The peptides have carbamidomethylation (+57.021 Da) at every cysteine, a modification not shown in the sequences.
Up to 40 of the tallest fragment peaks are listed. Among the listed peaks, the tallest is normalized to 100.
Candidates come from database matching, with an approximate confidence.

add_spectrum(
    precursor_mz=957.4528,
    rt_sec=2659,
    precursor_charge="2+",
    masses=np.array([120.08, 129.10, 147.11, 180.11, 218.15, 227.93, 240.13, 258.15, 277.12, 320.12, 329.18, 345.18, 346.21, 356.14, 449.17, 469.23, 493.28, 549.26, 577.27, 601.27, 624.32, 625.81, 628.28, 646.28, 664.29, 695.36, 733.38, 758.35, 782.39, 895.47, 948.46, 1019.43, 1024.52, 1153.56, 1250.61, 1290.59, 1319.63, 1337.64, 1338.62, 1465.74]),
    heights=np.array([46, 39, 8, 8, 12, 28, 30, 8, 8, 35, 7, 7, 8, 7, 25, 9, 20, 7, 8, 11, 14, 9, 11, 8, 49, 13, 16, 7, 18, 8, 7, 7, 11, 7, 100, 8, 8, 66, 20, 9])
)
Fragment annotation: 147.11 y1 +K, 218.15 y2 +A, 346.21 y3 +Q, 493.28 y4 +F, 624.32 y5 +M, 695.36 y6 +A, 782.39 y7 +S, 895.47 y8 +L, 1024.52 y9 +E, 1153.56 y10 +E, 1250.61 y11 +P, 625.81 y11 2+, 1337.64 y12 +S, 1465.74 y13 +K, 733.38 y13 2+, 320.12 b3 +DGF, 449.17 b4 +E, 577.27 b5 +K, 664.29 b6 +S, 1019.43 b9 +PEE, 1290.59 b12 +LSA, 129.10 y1-H2O, 329.18 y3-NH3, 1319.63 y12-H2O, 646.28 b6-H2O, 601.27 b11-H2O 2+, 948.46 precursor-H2O 2+, 240.13 internal EK-H2O, 258.15 internal EK, 277.12 internal FE, 345.18 internal EKS, 356.14 internal PEE, 469.23 internal PEEL, 120.08 imm F
Proposed peptides:
* DGFEKSPEELSAMFQAK: 99%
PTMs: none | Elemental formula: C84H128N20O29S | Share of listed intensity explained: 89% | Bonds covered: 14 of 16 | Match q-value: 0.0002 | Observed mass: 1912.891 Da | Residues the ladder does not order: D1-F3

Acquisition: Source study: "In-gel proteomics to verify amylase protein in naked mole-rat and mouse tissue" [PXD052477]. Species listed for the study: Mus musculus and Heterocephalus glaber. The sample: extract: in-gel tryptic digest. The proteins had been digested by trypsin. Fragmentation was carried out by HCD, with Orbitrap Exploris 480 as the instrument.